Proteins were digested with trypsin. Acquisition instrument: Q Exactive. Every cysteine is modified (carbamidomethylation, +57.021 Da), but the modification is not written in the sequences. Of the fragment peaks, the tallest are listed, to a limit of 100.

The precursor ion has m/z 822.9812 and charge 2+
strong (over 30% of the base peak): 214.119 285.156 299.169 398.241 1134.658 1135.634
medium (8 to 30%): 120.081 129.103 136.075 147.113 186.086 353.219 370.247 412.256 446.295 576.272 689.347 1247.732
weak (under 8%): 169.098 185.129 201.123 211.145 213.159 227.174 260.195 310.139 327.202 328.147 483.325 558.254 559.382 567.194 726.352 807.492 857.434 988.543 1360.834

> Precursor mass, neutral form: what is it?
With 1.00728 as the proton mass, (m/z − 1.00728) × 2 = 1643.948 Da.

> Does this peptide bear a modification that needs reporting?
No modifications to list.

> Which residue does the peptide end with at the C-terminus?
Lysine (K)

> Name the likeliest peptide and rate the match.
#1 VNALLPTETFISVIK - 99%

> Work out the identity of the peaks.
285.156 b3+, 1134.658 y10+, 214.119 b2+, 299.169 int NAL, 398.241 b4+, 120.081 F immonium, 412.256 int NALL, 370.247 a4+, 446.295 y4+, 1247.732 y11+, 689.347 int PTETFI, 129.103 y1-H2O+, 147.113 y1+, 186.086 int NA, 185.129 int AL, 201.123 int IS, 227.174 int LL, 260.195 y2+, 211.145 int LP, 213.159 int VI, 1360.834 y12+, 807.492 y7+, 559.382 y5+